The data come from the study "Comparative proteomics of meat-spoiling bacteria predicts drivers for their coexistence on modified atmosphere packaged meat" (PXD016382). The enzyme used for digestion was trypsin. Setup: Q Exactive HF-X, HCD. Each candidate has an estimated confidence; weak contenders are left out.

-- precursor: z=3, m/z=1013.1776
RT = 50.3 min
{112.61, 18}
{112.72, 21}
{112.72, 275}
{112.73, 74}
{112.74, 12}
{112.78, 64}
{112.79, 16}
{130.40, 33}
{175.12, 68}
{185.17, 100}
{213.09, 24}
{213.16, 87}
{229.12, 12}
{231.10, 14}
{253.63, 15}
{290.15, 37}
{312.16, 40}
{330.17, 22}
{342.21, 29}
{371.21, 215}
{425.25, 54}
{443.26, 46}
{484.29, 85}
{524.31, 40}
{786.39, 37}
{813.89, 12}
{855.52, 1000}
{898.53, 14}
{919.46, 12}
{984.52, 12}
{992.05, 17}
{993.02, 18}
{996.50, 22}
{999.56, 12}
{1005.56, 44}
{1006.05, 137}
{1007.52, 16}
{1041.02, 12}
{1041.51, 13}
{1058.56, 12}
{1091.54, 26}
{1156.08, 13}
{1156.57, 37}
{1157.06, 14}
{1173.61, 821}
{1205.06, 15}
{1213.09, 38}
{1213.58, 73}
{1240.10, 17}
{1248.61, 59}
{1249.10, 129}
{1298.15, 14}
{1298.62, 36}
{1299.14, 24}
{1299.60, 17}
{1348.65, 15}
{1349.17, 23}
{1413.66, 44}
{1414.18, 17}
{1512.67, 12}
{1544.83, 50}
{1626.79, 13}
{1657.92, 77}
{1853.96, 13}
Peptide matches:
- LVETVANETNEVILVDHNEAQQSVDDR (90%)
Modifications: none
Precursor mass error: +15.6 ppm
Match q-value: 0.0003
From protein: inorganic diphosphatase (CNY62_07405, A0A1D2K153)
Position in protein: 60-86
Assigned peaks: 1249.10 y(22)^2+ isotope, 185.17 a(2), 213.16 b(2), 1213.58 y(21)^2+ isotope, 175.12 y(1), 1248.61 y(22)^2+, 425.25 b(4)-H2O, 443.26 b(4), 524.31 b(5)-H2O, 1213.09 y(21)^2+, 290.15 y(2), 342.21 b(3), 1091.54 y(19)^2+, 1348.65 y(24)^2+, 1298.15 y(23)^2+, 1041.02 y(18)^2+, 919.46 y(16)^2+